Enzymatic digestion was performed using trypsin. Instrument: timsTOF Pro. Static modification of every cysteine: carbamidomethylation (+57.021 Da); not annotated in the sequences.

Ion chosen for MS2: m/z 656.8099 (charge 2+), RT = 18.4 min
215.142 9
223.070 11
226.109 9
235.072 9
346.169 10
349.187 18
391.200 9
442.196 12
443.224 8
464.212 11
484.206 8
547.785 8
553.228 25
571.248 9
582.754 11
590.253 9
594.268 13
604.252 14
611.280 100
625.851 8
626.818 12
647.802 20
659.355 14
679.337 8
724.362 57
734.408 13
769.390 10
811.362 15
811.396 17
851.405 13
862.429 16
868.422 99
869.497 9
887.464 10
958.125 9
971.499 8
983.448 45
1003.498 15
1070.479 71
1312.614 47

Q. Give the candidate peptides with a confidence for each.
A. {"LESDGSIFDSSR": "very strong, 99%"}

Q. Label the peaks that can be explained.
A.
y3	349.187
y4	464.212
y5	611.280
y6	724.362
y7	811.396
y8	868.422
y9	983.448
y10	1070.479
b5-H2O	484.206
a2	215.142
p-H2O++	647.802
p	1312.614

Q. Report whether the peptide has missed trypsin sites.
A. There are none.

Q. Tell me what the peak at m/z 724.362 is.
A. m/z 724.362 is identified as y6, representing the last 6 residues (IFDSSR), charge 1+.

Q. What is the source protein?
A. peptidylprolyl isomerase (PBANKA_1460400, A0A509AW13), residues 51 to 62.